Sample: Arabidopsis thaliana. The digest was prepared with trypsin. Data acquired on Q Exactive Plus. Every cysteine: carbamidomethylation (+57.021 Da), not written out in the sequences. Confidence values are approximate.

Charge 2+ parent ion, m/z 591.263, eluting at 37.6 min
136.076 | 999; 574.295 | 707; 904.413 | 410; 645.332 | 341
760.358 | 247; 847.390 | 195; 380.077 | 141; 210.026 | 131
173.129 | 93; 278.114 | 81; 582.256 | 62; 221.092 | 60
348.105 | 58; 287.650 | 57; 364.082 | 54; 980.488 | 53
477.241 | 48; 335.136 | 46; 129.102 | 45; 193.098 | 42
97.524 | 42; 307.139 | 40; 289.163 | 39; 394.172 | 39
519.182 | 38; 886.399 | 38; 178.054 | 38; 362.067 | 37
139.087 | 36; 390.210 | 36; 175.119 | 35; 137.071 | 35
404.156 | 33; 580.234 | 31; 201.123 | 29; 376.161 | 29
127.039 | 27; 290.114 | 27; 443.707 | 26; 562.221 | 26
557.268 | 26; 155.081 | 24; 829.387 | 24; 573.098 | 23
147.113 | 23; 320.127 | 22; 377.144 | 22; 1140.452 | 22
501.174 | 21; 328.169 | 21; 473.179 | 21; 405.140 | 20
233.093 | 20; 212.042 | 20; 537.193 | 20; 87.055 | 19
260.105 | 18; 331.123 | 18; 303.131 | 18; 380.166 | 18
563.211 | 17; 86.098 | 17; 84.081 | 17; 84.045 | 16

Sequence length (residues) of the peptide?
13 residues.

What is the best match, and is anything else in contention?
GGYGSDAPSTGGR, probability 0.99

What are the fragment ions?
a(2) (87.055); immonium Y (136.076); y(1) (175.119); internal-GY-CO (193.098); internal-GY (221.092); b(3)-H2O (260.105); b(3) (278.114); y(6)++ (287.650); y(3) (289.163); internal-STGG (303.131); a(4) (307.139); internal-GSDA (331.123); b(4) (335.136); y(4) (390.210); b(5)-H2O (404.156); y(10)-H2O++ (443.707); y(5) (477.241); b(6)-H2O (519.182); b(6) (537.193); y(6)-NH3 (557.268); y(6) (574.295); precursor-H2O++ (582.256); y(7) (645.332); y(8) (760.358); y(9)-H2O (829.387); y(9) (847.390); y(10)-H2O (886.399); y(10) (904.413)

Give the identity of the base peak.
The annotation at m/z 136.076 is immonium Y, which stands for the immonium ion of tyrosine.

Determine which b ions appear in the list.
b3, b4 and b6.